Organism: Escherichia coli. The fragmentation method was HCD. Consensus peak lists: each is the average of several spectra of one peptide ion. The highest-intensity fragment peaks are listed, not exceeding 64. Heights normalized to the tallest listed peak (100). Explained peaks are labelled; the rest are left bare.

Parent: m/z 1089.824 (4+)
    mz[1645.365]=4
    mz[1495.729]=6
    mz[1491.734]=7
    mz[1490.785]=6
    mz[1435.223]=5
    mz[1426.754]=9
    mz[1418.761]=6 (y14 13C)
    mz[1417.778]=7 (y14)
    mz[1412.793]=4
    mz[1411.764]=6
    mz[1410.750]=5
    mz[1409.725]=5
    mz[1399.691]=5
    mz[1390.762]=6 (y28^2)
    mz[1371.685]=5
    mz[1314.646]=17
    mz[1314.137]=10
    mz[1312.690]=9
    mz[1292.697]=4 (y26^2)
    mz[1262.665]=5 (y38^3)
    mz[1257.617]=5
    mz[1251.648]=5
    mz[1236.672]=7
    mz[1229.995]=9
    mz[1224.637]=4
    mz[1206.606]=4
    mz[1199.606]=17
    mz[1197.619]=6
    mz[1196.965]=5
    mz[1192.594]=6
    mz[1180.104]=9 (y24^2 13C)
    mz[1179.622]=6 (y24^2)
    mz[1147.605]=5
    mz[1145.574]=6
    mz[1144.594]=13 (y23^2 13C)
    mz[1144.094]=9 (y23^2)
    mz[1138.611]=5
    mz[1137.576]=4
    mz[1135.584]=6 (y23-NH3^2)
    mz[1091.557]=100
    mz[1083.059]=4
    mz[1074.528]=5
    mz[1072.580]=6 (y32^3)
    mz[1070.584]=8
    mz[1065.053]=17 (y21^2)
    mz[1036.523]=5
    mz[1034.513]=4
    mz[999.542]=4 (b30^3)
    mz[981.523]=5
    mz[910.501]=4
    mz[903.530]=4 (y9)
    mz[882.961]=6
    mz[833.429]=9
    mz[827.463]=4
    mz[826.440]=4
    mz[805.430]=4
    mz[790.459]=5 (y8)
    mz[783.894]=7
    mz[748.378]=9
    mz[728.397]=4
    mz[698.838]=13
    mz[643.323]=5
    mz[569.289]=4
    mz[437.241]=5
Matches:
- E[Glu->pyro-Glu]TMQVVVETAANLHAPVIIAGTPGTFTHAGTENLLALVSAMAK [high, 90%]
Chemical formula: C193H315N51O59S2
Calculated monoisotopic mass: 4355.2658 Da
Explained intensity: 21%
Protein: D-tagatose-1,6-bisphosphate aldolase subunit GatY (gatY, P0C8J6)
Protein positions: 29-71
Residues whose order the peaks leave open: E1-V5, V6-A11, N12-A15, P16-V17, G21-T22, P23-A29, T31-L34, A36-K43